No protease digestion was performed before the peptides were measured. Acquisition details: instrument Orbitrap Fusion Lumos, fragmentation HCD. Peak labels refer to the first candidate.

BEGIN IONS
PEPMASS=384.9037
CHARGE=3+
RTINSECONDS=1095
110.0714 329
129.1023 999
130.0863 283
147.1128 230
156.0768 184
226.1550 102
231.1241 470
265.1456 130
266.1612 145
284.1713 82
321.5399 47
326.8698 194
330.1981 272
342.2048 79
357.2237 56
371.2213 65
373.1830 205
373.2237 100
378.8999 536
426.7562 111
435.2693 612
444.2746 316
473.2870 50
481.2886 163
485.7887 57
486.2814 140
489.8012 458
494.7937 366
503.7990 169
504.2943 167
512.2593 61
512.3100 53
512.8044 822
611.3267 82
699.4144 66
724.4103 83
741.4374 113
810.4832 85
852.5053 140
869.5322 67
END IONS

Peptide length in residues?
9 residues.

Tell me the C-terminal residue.
K, lysine.

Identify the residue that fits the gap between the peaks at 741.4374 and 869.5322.
The interval measures 128.0948 and matches lysine (K), residue mass 128.0950.

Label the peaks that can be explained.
[(147.1128, "y1"), (284.1713, "y2"), (373.1830, "b3"), (265.1456, "b4++"), (741.4374, "b6"), (371.2213, "b6++"), (869.5322, "b7"), (435.2693, "b7++"), (503.7990, "b8++"), (129.1023, "y1-H2O"), (130.0863, "y1-NH3"), (266.1612, "y2-H2O"), (512.2593, "b4-NH3"), (611.3267, "b5-NH3"), (724.4103, "b6-NH3"), (852.5053, "b7-NH3"), (426.7562, "b7-NH3++"), (494.7937, "b8-H2O++"), (378.8999, "prec-H2O+++"), (110.0714, "imm(H)")]

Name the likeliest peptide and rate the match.
RTDRVLKHK (0.99)

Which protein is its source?
Zinc finger protein 148 (ZNF148, Q9UQR1), residues 266 to 274.